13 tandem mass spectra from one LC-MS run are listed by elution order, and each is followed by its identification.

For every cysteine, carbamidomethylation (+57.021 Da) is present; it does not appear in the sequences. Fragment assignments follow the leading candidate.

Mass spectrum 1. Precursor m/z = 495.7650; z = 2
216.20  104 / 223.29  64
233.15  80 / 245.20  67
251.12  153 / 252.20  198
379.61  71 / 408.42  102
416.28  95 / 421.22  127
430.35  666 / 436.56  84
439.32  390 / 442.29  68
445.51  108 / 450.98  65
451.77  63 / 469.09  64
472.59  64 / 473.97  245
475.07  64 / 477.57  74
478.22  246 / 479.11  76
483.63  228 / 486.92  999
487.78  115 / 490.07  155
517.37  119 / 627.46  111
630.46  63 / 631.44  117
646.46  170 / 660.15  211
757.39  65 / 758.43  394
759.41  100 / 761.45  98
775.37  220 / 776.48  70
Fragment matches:
233.15	y2+ +TL
517.37	y4+ +RK
646.46	y5+ +E
775.37	y6+ +E
445.51	y7++ +N
216.20	b2+ +TN
630.46	b5+ +EER
758.43	b6+ +K
430.35	b7++ +T
757.39	y6-H2O+
486.92	prec-H2O++
759.41	b6+ isotope
776.48	y6+ isotope
Top hit: TNEERKTL, high
Mods: none
Elemental formula: C40H71N13O16
Precursor mass error: +1.3 ppm
Observed mass: 989.515 Da

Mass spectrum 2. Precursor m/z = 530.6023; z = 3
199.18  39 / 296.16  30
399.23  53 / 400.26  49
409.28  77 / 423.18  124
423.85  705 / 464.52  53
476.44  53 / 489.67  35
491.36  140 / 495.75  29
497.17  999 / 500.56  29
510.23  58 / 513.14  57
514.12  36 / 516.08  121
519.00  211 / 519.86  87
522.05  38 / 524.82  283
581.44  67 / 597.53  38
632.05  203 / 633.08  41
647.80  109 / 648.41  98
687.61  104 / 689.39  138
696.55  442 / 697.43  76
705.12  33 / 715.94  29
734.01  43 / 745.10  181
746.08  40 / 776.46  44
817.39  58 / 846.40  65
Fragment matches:
296.16	y2+ +NY
423.85	y3+ +K
581.44	y10++
632.05	y11++ +T
696.55	y12++ +E
745.10	y13++ +P
497.17	y13+++
199.18	b2+ +TP
647.80	b12++
687.61	y12-H2O++
Top hit: TPETNPRAGLEKNY, very high
Mods: none
Elemental formula: C68H108N20O24
Precursor mass error: +0.3 ppm
Protein: Plasminogen (PLG, P00747)
Observed mass: 1588.785 Da

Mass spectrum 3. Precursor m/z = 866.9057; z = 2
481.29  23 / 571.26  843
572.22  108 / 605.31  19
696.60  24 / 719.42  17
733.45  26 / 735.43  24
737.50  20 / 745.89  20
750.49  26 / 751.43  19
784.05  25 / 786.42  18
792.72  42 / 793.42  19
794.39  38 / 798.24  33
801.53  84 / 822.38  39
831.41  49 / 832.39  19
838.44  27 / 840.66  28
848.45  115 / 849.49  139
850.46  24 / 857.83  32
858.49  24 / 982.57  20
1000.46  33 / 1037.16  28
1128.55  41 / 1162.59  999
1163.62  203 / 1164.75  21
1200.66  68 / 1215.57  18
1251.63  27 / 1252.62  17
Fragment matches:
605.31	y6+
733.45	y7+ +Q
1200.66	y11+
1000.46	b9+
1128.55	b10+ +Q
1215.57	b11+ +S
801.53	b15++
982.57	b9-H2O+
Top hit: CGNSNPRTIQSGSNQL, high
Mods: only the fixed ones
Elemental formula: C67H113N25O27S
Precursor mass error: +0.6 ppm
Protein: Cubilin (CUBN, O60494)
Observed mass: 1731.797 Da

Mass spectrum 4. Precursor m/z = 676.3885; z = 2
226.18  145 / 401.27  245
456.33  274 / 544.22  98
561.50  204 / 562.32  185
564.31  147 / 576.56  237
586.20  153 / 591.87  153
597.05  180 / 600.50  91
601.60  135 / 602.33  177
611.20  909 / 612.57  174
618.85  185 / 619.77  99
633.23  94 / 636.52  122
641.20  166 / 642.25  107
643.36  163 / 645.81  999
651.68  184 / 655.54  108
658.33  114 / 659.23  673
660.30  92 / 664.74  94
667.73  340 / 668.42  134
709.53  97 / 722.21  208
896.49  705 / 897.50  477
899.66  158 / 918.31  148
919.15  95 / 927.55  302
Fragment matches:
456.33	y4+
612.57	y6+ +GV
709.53	y7+ +P
576.56	y12++
641.20	y13++ +E
643.36	b7+
896.49	b10+ +PGV
561.50	b12++ +PK
611.20	b13++ +V
667.73	prec-H2O++
897.50	b10+ isotope
Top hit: AEASGARPGVPKVL, very high
Mods: none
Elemental formula: C59H102N18O18
Precursor mass error: +0.4 ppm
Protein: von Willebrand factor A domain-containing protein 1 (VWA1, Q6PCB0)
Observed mass: 1350.762 Da

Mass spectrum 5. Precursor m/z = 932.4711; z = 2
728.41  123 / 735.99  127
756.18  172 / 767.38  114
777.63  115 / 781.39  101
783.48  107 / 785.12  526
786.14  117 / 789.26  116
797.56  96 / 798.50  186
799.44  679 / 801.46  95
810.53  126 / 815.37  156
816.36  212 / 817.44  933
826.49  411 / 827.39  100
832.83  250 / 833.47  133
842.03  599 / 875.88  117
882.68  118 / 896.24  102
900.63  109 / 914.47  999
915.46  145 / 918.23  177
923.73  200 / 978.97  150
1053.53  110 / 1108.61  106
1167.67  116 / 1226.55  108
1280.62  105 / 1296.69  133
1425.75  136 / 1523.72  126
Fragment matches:
810.53	y6+
1053.53	y8+ +EN
1280.62	y10+ +NL
1523.72	y12+ +NE
826.49	y13++ +K
875.88	y14++ +V
1167.67	b10+
1296.69	b11+ +E
1425.75	b12+ +E
777.63	b13++ +K
842.03	b14++ +E
817.44	y13-H2O++
923.73	prec-H2O++
Top hit: IVKNENLENLEEKEY, very high
Mods: none
Elemental formula: C81H130N20O30
Precursor mass error: +0.8 ppm
Protein: Glycoprotein integral membrane protein 1 (GINM1, Q9NU53)
Observed mass: 1862.928 Da

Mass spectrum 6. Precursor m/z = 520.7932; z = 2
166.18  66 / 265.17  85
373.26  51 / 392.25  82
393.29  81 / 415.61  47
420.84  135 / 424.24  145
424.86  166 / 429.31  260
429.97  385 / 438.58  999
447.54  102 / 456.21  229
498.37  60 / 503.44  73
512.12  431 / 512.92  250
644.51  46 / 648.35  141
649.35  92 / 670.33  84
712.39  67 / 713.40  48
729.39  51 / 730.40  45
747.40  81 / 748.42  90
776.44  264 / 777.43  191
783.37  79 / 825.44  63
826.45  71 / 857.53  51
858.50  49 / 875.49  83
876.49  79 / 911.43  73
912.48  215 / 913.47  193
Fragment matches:
166.18	y1+ +F
265.17	y2+ +V
393.29	y3+ +K
712.39	y6+ +GFD
825.44	y7+ +L
912.48	y8+ +S
648.35	b6+
776.44	b7+ +K
875.49	b8+ +V
438.58	b8++
857.53	b8-H2O+
748.42	a7+
512.12	prec-H2O++
Top hit: KSLGFDKVF, very high
Mods: none
Elemental formula: C50H77N11O13
Precursor mass error: +1.6 ppm
Protein: Uromodulin (UMOD, P07911)
Observed mass: 1039.572 Da

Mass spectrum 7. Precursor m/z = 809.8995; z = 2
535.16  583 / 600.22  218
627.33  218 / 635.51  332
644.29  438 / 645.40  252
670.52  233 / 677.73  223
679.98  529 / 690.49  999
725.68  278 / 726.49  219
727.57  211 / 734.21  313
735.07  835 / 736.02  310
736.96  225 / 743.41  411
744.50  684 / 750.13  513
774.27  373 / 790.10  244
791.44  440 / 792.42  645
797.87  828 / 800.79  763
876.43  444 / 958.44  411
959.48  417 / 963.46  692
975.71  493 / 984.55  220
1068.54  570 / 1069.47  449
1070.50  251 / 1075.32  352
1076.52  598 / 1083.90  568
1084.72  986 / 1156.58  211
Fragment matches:
876.43	y8+
963.46	y9+ +S
1076.52	y10+ +I
743.41	b7+
800.79	prec-H2O++
Top hit: DSVQIISGDTEEGRL, high
Mods: none
Elemental formula: C66H111N19O28
Precursor mass error: -0.1 ppm
Protein: Complement C1s subcomponent (C1S, P09871)
Observed mass: 1617.784 Da

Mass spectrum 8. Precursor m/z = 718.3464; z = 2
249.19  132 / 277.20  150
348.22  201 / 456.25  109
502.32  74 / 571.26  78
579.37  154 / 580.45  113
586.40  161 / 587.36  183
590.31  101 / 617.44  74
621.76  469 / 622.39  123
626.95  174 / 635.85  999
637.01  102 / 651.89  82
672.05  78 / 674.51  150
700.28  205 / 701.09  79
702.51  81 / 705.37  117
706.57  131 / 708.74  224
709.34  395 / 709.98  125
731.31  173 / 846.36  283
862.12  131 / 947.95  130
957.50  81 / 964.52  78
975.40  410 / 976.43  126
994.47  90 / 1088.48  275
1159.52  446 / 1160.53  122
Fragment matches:
617.44	y6+
731.31	y8+ +GG
846.36	y9+ +D
975.40	y10+ +E
1088.48	y11+ +L
1159.52	y12+ +A
277.20	b2+ +YL
348.22	b3+ +A
590.31	b5+ +LE
705.37	b6+ +D
586.40	b12++
635.85	b13++ +V
571.26	y12-H2O++
249.19	a2+
709.34	prec-H2O++
976.43	y10+ isotope
1160.53	y12+ isotope
Top hit: YLALEDGGSAHGVF, very high
Mods: none
Elemental formula: C65H94N16O21
Precursor mass error: +0.2 ppm
Protein: Lysosomal alpha-glucosidase (GAA, P10253)
Observed mass: 1434.678 Da

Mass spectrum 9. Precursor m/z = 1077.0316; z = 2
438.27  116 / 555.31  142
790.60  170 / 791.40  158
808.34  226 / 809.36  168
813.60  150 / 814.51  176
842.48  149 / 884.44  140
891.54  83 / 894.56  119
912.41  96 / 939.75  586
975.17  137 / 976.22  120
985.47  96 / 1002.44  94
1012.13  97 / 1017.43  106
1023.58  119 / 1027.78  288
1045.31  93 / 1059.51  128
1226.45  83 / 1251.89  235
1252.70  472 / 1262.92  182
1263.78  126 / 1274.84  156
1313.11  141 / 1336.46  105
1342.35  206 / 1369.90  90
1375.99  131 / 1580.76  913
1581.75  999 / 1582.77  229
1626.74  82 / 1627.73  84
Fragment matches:
813.60	y7+
884.44	y8+ +A
1226.45	y11+ +DNI
1580.76	y14+ +PEQ
555.31	b6-H2O+
1252.70	b12-NH3+
1581.75	y14+ isotope
Top hit: TTAVSIPEQDNIACTSPHVL, high
Mods: only the fixed ones
Elemental formula: C91H149N25O33S
Precursor mass error: +0.7 ppm
Protein: Immunoglobulin superfamily containing leucine-rich repeat protein (ISLR, O14498)
Observed mass: 2152.049 Da

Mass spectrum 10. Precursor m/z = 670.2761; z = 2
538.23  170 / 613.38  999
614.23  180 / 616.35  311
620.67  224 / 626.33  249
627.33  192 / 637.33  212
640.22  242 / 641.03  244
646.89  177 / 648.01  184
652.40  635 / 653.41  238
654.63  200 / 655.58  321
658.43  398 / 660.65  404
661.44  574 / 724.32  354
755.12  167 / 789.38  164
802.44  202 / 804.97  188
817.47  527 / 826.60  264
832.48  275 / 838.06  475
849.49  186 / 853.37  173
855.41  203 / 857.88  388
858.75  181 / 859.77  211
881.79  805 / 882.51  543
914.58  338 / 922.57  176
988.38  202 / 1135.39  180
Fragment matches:
538.23	y4+
724.32	y6+ +GE
853.37	y7+ +E
616.35	b6+
802.44	b8+ +GE
988.38	b10+ +GE
1135.39	b11+ +F
661.44	prec-H2O++
Top hit: GSLNDEGEGEFW, very high
Mods: none
Elemental formula: C58H78N14O23
Precursor mass error: +0.9 ppm
Protein: Fibrinogen alpha chain (FGA, P02671)
Observed mass: 1338.538 Da

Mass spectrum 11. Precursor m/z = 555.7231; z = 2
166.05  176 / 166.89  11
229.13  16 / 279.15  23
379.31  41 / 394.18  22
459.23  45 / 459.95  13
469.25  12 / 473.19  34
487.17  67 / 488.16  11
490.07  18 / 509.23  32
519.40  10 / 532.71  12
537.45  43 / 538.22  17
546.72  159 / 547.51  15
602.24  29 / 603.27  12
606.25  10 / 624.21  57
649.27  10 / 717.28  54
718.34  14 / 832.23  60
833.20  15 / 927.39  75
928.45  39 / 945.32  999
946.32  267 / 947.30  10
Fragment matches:
166.05	y1+ +F
279.15	y2+ +I
394.18	y3+ +D
509.23	y4+ +D
624.21	y5+ +D
487.17	b5+
602.24	b6+ +D
717.28	b7+ +D
832.23	b8+ +D
945.32	b9+ +I
606.25	y5-H2O+
927.39	b9-H2O+
459.23	a5+
546.72	prec-H2O++
488.16	b5+ isotope
603.27	b6+ isotope
718.34	b7+ isotope
833.20	b8+ isotope
928.45	b9-H2O+ isotope
946.32	b9+ isotope
Top hit: GWGGEDDDIF, very high
Mods: none
Elemental formula: C49H63N11O19
Precursor mass error: +1.3 ppm
Observed mass: 1109.432 Da

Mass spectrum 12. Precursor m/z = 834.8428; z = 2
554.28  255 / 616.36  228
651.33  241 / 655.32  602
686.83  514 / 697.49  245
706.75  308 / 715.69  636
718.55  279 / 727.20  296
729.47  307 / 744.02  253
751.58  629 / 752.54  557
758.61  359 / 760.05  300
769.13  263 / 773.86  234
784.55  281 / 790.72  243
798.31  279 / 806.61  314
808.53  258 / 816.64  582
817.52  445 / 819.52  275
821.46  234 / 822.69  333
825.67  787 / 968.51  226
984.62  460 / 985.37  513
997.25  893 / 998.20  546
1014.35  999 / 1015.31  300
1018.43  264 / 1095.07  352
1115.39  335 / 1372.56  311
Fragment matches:
1014.35	y8+
1115.39	y9+ +T
554.28	b5+
655.32	b6+ +T
968.51	b9+ +PSE
1372.56	b12+ +EDC
821.46	b8-H2O+
825.67	prec-H2O++
1015.31	y8+ isotope
Top hit: LPDVETPSEEDCMF, high
Mods: only the fixed ones
Elemental formula: C70H105N15O28S2
Precursor mass error: +0.9 ppm
Protein: Plasminogen (PLG, P00747)
Observed mass: 1667.671 Da

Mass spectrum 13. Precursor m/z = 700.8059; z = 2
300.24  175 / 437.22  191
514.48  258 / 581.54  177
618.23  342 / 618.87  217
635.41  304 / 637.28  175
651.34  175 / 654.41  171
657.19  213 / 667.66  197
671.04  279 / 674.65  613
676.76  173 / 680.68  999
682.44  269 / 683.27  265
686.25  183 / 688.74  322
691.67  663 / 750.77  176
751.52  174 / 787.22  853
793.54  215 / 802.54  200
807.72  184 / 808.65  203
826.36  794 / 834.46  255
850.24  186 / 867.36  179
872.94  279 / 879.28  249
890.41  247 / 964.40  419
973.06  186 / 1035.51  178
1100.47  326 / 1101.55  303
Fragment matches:
437.22	y4+
793.54	y7+ +QEV
890.41	y8+ +P
964.40	b8+
1035.51	b9+ +A
691.67	prec-H2O++
Top hit: MYDTPQEVAEAF, high
Mods: none
Elemental formula: C62H89N13O22S
Precursor mass error: +0.5 ppm
Protein: Complement factor B (CFB, P00751)
Observed mass: 1399.597 Da

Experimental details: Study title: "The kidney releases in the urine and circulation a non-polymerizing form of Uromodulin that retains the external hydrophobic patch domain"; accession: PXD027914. Origin (species): Homo sapiens. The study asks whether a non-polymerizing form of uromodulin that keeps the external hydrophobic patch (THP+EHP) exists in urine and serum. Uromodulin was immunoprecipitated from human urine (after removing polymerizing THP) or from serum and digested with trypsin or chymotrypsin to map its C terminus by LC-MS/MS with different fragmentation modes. Recorded for this sample: method: Orbitrap Fusion Lumos, chymotrypsin digest, CID. Proteins were proteolysed with chymotrypsin. Fragmentation mode: CID. Fragment masses are of low resolution, good to about 0.5 m/z.